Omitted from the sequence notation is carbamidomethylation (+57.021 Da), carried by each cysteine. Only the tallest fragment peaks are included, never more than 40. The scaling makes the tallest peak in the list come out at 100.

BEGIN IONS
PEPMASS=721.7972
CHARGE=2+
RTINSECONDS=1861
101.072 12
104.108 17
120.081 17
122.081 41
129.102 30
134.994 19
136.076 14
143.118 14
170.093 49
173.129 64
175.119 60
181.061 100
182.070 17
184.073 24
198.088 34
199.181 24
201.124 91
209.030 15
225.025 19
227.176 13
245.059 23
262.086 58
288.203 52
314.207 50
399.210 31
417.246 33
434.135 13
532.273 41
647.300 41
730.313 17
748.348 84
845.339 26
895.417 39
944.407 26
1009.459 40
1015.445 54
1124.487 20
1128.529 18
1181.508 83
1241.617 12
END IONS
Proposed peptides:
  NM[+15.9949]GDNFTDDEIR [0.99]
Modified residues: oxidation on M2
Formula: C57H87N17O25S
Theoretical neutral mass: 1441.5780 Da
Backbone bonds with an ion: 10 of 11
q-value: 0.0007
Order not shown by the fragments: N1-M2
Fragment ions: immonium F (120.08) | y1 (175.12) | b2-CH4SO (198.09) | b2-NH3 (245.06) | b2 (262.09) | y2 (288.20) | y3 (417.25) | b4 (434.14) | y4 (532.27) | y5 (647.30) | y6 (748.35) | y7 (895.42) | y8 (1009.46) | y9 (1124.49) | y10 (1181.51)

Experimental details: Species of origin: Macrostomum lignano. Experimental condition: strain: DV1. Enzyme used for proteolysis: trypsin. Acquisition: HCD on Q Exactive.